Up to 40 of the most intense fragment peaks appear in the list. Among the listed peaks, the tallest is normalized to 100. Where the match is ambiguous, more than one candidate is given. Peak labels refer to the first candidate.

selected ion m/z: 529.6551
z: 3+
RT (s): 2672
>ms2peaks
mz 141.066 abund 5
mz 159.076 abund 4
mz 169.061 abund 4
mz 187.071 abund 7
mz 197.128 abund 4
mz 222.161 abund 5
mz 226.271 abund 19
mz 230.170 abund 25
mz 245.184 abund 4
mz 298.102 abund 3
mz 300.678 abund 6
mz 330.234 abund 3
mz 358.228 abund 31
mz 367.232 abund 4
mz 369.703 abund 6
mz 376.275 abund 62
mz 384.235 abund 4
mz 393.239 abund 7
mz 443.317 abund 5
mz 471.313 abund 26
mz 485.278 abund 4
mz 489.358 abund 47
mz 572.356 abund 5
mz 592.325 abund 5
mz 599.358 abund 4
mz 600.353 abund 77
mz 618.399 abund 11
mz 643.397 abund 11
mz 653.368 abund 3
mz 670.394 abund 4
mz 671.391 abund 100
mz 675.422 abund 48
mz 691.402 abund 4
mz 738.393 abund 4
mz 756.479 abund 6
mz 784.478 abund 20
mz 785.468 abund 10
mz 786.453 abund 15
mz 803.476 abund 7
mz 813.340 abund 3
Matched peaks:
376.28 → y1
489.36 → y2
245.18 → y2^2
618.40 → y3
675.42 → y4
803.48 → y5
358.23 → b1
471.31 → b2
600.35 → b3
671.39 → b4
784.48 → b5
785.47 → y5-18
786.45 → y5-17
393.24 → y5-18^2
330.23 → a1
443.32 → a2
572.36 → a3
643.40 → a4
756.48 → a5
159.08 → internal GE-28
169.06 → internal GE-18
187.07 → internal GE
230.17 → intact tag
Peptide call: [TMT6plex]-QIEALQGELK[TMT6plex] (prob. 99%)
Chemical formula: C65[13C]8H125N15[15N]2O21
Theoretical neutral mass: 1585.9445 Da
Precursor error: -0.6 ppm
Share of listed intensity explained: 86%
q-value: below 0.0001
Protein match: Early endosome antigen 1 (EEA1, Q15075)
Residues: 974-983
Stretches of unproven order: none

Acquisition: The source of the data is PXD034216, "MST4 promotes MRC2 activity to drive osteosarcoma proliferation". Source organism: Homo sapiens. Protein cleavage by trypsin. Instrument: Orbitrap Fusion; fragmentation: HCD.